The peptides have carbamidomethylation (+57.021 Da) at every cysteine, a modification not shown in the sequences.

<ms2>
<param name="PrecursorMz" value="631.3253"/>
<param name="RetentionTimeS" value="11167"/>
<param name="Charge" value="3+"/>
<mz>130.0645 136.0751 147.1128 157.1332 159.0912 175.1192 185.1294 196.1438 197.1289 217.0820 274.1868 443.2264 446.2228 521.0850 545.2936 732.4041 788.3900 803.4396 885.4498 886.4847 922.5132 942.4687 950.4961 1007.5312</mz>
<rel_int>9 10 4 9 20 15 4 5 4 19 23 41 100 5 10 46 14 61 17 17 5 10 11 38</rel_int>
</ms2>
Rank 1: RLVFTDAFGPGWVPSDK
Estimated confidence: 0.99
Modified residues: none; Chemical formula: C89H130N22O24; Theoretical neutral mass: 1890.9628 Da; Error: -4.6 ppm; Explained intensity: 77%; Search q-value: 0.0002; Organism: Pseudomonas putida; Observed mass: 1890.954 Da; Order taken from the database: R1-D6, G11-W12, P14-D16
Fragment matches: [(147.1128, "y1"), (159.0912, "W immonium"), (197.1289, "int VP"), (217.0820, "int TD"), (443.2264, "y8²⁺"), (446.2228, "y4"), (545.2936, "y5"), (732.4041, "b6"), (788.3900, "y7"), (803.4396, "b7"), (885.4498, "y8"), (942.4687, "y9"), (1007.5312, "b9")]

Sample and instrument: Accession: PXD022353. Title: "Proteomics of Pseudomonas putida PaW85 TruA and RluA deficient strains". The sample originates from Pseudomonas putida KT2440. Sample details: strain: PaW85 (KT2440 isogenic); material: whole cells; genotype: truA deletion; medium: M9 glucose + casamino acids; time: mid-log phase. The peptides result from digestion with trypsin. Instrument | LTQ Orbitrap XL.